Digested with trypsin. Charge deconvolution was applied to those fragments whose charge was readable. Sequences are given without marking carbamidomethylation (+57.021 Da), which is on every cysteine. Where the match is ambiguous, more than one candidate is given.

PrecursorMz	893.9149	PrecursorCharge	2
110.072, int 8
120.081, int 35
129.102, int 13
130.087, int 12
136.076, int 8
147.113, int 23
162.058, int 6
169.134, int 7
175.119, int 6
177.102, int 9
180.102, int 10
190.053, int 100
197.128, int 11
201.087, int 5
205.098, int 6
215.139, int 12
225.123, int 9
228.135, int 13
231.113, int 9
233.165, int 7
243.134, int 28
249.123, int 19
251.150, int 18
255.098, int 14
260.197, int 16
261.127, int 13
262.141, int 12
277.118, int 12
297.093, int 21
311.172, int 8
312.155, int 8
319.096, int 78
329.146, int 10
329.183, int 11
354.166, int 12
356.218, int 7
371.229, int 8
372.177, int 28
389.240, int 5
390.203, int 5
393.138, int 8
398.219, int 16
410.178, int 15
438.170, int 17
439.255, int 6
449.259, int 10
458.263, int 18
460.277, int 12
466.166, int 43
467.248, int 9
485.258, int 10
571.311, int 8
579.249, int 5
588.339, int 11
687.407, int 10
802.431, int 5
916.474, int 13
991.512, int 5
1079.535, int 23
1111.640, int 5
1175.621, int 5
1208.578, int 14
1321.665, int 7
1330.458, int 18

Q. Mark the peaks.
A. 120.081: immonium F, 129.102: y1-H2O, 130.087: y1-NH3, 136.076: immonium Y, 147.113: y1, 162.058: a1, 190.053: b1, 201.087: internal-AE, 215.139: internal-LE-CO, 225.123: internal-LE-H2O, 228.135: internal-VQ, 243.134: internal-LE, 249.123: internal-EF-CO, 255.098: b2-CH4SO, 260.197: y2, 277.118: internal-EF, 319.096: b2, 329.146: internal-NDV, 371.229: y3-H2O, 389.240: y3, 390.203: internal-EFL, 393.138: internal-YND, 438.170: a3, 460.277: y4, 466.166: b3, 571.311: y5-NH3, 579.249: b4, 588.339: y5, 687.407: y6, 802.431: y7, 916.474: y8, 1079.535: y9, 1208.578: y10, 1321.665: y11

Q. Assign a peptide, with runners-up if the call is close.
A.
#1 [Acetyl]-M[Oxidation]EFLEYNDVQAEIK: 0.99

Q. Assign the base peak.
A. The signal at m/z 190.053 is annotated b1: the first residue (M), charge 1+.